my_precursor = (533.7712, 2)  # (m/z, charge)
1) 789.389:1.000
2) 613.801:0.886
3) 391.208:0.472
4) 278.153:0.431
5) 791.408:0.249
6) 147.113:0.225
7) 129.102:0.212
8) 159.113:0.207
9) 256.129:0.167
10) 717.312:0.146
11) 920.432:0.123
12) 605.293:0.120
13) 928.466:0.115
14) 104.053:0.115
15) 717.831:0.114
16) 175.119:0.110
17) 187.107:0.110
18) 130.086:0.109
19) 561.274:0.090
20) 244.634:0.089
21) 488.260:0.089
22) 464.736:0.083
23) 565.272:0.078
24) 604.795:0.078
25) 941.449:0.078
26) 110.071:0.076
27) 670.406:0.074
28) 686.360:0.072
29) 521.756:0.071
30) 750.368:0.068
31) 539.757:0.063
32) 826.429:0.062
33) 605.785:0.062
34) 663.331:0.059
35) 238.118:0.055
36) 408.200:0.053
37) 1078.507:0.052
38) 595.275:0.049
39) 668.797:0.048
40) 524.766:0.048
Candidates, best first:
1. IDRAFADMK	0.90
Chemical formula: C46H75N13O14S
Mass error: +0.1 ppm
Bonds covered: 2 of 8
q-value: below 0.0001
Organism: Akkermansia muciniphila
Precursor neutral mass: 1065.528 Da
Order not shown by the fragments: I1-D7
Interpreted peaks: Imm-M (104.05) | y1-H2O (129.10) | y1-NH3 (130.09) | y1 (147.11) | y2 (278.15) | precursor-H2O++ (524.77) | b7 (789.39) | b8 (920.43)

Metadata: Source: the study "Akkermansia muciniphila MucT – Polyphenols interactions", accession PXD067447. The sample was prepared from Akkermansia muciniphila ATCC BAA-835. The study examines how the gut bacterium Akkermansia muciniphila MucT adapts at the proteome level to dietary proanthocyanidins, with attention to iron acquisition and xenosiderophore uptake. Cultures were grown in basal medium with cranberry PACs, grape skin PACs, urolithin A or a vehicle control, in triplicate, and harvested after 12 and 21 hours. Sample conditions: strain: MucT (ATCC BAA-835); material: cells; medium: basal medium; treatment: vehicle control; time: 21 h. Proteolysis was carried out with trypsin. The instrument was Orbitrap Exploris 480, and the fragmentation method was HCD.